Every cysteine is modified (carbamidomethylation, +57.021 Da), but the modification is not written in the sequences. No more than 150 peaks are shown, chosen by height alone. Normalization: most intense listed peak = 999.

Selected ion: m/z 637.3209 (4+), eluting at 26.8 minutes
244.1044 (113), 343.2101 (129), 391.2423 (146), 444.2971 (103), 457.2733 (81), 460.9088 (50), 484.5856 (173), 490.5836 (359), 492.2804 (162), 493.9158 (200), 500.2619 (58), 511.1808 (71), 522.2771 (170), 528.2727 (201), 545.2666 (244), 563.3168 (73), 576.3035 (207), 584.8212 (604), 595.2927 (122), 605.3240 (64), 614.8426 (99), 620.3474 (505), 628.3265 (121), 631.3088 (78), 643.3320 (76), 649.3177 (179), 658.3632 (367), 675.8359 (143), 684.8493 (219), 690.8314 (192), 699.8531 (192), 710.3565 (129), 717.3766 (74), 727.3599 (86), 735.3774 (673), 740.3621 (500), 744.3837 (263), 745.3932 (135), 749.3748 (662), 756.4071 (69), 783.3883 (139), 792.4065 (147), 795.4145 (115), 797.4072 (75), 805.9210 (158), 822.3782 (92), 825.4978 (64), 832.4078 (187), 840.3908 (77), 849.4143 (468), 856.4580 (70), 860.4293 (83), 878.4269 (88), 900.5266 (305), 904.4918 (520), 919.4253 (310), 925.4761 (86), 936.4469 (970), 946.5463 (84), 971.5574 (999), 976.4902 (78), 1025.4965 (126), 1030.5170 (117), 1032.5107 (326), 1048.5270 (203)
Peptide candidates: {"GMDKLIHDDKGSVTISNDGATIMK": "very strong"}
PTMs: none
Molecular formula: C106H180N30O38S2
Calculated monoisotopic mass: 2545.2516 Da
Precursor error: +1.1 ppm
Intensity explained: 43%
Cleavages seen: 12 of 23
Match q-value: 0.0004
Source protein: T-complex protein 1 subunit eta (CCT7, Q9SF16)
Taxon: Arabidopsis thaliana
Precursor neutral mass: 2545.254 Da
Labelled peaks: 391.2423 is y3, 492.2804 is y4, 563.3168 is y5, 620.3474 is y6, 735.3774 is y7, 849.4143 is y8, 936.4469 is y9, 545.2666 is b5, 658.3632 is b6, 795.4145 is b7, 649.3177 is b12^2, 749.3748 is b14^2, 805.9210 is b15^2, 717.3766 is y7-H2O, 919.4253 is y9-NH3, 1032.5107 is y10-NH3, 740.3621 is b14-H2O^2, 797.4072 is b15-NH3^2

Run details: Sample from Arabidopsis thaliana. Recorded for this sample: material: rosette leaf, StrepTactin affinity eluate. Peptides were produced with trypsin as the protease. The mass spectrometer used for acquisition was Q Exactive.